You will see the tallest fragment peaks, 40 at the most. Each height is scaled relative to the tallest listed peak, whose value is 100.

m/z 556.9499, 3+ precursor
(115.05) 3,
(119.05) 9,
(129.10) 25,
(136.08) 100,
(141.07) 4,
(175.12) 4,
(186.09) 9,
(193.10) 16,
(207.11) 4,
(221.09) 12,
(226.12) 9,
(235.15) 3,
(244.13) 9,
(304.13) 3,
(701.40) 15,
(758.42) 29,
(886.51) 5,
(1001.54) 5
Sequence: GGAYGYVDKGPTGATVR
Chance of being right: 0.90
Modified residues: none; Formula: C73H113N21O24; Calculated monoisotopic mass: 1667.8267 Da; Precursor error: +0.7 ppm; Cleavages seen: 7 of 16; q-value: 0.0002; Measured neutral mass: 1667.828 Da; Residues the ladder does not order: Y4-V7, P11-V16
Peak assignments: 115.05 b_2, 136.08 Y immonium, 175.12 y_1, 186.09 b_3, 193.10 internal YG-CO, 221.09 internal YG, 244.13 internal DK, 701.40 y_7, 758.42 y_8, 886.51 y_9, 1001.54 y_10

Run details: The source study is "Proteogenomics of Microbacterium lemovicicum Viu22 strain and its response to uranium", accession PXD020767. The sample material stems from Microbacterium sp. LEw-1055. Conditions of this sample: strain: Viu22. Cleavage enzyme: trypsin. The measurements were made on Q Exactive HF.